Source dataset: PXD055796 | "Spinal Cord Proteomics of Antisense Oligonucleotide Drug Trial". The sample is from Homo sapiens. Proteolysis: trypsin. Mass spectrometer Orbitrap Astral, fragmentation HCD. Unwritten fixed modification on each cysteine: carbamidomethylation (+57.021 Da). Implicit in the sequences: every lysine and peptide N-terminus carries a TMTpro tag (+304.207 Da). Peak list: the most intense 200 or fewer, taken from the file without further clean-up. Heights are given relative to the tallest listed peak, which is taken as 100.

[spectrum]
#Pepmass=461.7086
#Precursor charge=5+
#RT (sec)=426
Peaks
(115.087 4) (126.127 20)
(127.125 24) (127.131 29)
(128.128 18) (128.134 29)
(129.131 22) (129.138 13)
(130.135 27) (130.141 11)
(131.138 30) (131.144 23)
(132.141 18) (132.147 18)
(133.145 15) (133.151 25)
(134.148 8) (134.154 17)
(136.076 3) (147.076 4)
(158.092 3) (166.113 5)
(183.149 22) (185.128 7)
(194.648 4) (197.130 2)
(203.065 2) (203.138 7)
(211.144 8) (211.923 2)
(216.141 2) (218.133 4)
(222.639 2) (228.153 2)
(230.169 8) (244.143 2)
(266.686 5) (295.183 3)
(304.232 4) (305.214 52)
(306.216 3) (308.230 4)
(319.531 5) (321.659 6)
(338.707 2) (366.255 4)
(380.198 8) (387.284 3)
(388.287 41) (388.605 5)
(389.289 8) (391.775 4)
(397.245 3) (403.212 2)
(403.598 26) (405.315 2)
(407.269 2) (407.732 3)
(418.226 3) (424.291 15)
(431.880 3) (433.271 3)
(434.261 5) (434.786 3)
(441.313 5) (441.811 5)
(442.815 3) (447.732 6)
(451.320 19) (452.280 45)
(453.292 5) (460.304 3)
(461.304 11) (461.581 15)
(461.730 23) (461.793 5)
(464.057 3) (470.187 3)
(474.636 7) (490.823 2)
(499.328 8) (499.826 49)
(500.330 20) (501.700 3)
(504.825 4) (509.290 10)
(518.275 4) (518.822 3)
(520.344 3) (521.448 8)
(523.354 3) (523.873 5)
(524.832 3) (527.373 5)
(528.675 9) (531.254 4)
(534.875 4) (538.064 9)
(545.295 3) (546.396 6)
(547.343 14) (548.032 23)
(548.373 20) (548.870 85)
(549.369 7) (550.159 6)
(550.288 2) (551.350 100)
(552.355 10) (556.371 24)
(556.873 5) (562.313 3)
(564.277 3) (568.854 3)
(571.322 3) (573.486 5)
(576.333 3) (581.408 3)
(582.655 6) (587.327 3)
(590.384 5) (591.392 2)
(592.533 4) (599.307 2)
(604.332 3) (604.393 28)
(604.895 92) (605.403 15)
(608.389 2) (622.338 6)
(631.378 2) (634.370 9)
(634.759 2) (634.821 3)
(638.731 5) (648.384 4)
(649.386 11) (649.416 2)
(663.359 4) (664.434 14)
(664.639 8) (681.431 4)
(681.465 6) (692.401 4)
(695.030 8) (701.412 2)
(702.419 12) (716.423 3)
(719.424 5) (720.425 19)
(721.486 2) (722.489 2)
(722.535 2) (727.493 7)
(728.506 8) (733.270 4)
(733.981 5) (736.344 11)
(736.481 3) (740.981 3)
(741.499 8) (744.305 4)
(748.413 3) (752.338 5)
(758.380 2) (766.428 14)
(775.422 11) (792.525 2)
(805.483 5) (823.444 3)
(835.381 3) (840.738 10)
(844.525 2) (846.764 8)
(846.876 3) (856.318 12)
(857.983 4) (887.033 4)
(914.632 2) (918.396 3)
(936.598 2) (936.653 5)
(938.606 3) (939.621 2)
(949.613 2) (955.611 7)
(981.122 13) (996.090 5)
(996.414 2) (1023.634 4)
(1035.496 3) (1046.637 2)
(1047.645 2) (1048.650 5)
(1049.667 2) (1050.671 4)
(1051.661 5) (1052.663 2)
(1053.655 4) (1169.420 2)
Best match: FVIKPIDKK (prob. 0.99)
PTMs: only the fixed ones
Theoretical neutral mass: 2303.5087 Da
Precursor mass error: -0.9 ppm
Share of listed intensity explained: 52%
Neutral mass: 2303.507 Da
Residues the ladder does not order: D7-K8
Fragment ions: b2 551.350, y5(2+) 604.895, b4(2+) 548.870, intact tag 305.214, y3(2+) 499.826, b1 452.280, tag reporter 131.138, tag reporter 127.131, tag reporter 128.134, tag reporter 130.135, y5(3+) 403.598, tag reporter 133.151, tag reporter 127.125, y4(2+) 556.371, tag reporter 131.144, int(PI-CO) 183.149, tag reporter 129.131, y3(2+) 13C 500.330, tag reporter 126.127, y1 451.320, tag reporter 132.147, tag reporter 132.141, tag reporter 128.128, tag reporter 134.154, tag reporter 133.145, a1 424.291, b3 664.434, tag reporter 129.138, tag reporter 130.141, b2 13C 552.355, int(PI) 211.144, tag reporter 134.148, b4(2+) 13C 549.369, int(IK) 546.396, y4(2+) 13C 556.873, a2 523.354, intact tag 13C 306.216, y3-H2O(2+) 490.823